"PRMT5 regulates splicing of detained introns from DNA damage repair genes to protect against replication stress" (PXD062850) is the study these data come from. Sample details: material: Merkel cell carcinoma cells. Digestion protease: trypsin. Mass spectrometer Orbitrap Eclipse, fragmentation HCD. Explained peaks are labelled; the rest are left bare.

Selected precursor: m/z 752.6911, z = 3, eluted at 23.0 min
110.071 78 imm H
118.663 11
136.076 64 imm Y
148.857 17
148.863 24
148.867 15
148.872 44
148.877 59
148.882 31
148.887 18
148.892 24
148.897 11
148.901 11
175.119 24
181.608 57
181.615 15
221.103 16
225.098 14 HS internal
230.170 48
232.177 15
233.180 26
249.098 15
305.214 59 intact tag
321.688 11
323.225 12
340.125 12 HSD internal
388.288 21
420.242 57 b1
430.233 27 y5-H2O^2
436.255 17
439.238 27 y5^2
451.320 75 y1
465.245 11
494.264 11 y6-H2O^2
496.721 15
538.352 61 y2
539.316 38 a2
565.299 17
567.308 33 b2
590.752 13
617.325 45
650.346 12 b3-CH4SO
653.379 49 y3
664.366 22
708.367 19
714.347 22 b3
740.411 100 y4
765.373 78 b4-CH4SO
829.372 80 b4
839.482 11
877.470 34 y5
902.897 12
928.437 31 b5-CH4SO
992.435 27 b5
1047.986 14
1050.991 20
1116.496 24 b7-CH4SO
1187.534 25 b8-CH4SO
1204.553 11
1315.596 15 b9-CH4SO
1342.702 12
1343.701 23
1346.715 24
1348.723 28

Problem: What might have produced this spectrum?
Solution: [+304.2071]-DFM[+15.9949]DYMGAQHSDSK[+304.2071] (0.99)

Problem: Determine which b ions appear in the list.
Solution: b1, b2, b3, b4 and b5.

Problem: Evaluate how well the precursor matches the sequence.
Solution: Compared with the calculated m/z (752.6901), the error amounts to +1.4 ppm.

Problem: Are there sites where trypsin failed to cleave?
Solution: Missed cleavages: none.